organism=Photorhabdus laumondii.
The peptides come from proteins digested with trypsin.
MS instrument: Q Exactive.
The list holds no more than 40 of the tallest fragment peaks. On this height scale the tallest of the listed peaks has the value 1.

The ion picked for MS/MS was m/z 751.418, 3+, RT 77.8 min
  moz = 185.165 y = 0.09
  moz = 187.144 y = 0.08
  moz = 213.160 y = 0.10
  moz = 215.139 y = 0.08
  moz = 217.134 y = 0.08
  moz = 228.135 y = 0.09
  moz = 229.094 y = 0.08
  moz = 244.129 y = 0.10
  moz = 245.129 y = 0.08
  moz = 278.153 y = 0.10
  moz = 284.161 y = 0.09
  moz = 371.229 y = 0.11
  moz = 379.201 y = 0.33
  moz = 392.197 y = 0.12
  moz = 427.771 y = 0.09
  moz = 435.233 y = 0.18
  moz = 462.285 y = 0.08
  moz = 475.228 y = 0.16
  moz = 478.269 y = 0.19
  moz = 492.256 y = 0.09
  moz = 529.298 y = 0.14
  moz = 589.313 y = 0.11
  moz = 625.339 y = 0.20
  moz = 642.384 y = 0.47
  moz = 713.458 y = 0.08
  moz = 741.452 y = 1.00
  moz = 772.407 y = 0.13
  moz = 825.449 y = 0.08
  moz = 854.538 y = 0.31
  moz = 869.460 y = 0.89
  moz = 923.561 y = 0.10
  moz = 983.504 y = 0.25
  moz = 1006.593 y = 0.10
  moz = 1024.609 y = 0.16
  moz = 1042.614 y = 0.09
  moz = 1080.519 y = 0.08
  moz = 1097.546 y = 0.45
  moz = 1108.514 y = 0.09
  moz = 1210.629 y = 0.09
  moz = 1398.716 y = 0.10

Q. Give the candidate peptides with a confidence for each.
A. KDTIALVISTLNNPFFVTMK (0.99)

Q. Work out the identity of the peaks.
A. b7 741.45, y7 869.46, b6 642.38, y9 1097.55, y3 379.20, b8 854.54, y8 983.50, y5 625.34, y4 478.27, y7++ 435.23, b10-H2O 1024.61, b5 529.30, y6 772.41, int(PFF) 392.20, b7++ 371.23, y2 278.15, b9-H2O 923.56, int(LV) 213.16, y12 1398.72, b2 244.13, int(LN) 228.14, b8++ 427.77, y8++ 492.26, y10 1210.63, b10 1042.61, int(LV-CO) 185.17, int(TI-CO) 187.14, int(PF) 245.13, y9-NH3 1080.52, int(TI) 215.14, a7 713.46, b9-H2O++ 462.29, int(PF-CO) 217.13, int(NN) 229.09

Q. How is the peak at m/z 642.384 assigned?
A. m/z 642.384 represents b6, namely the first 6 residues (KDTIAL), charge 1+.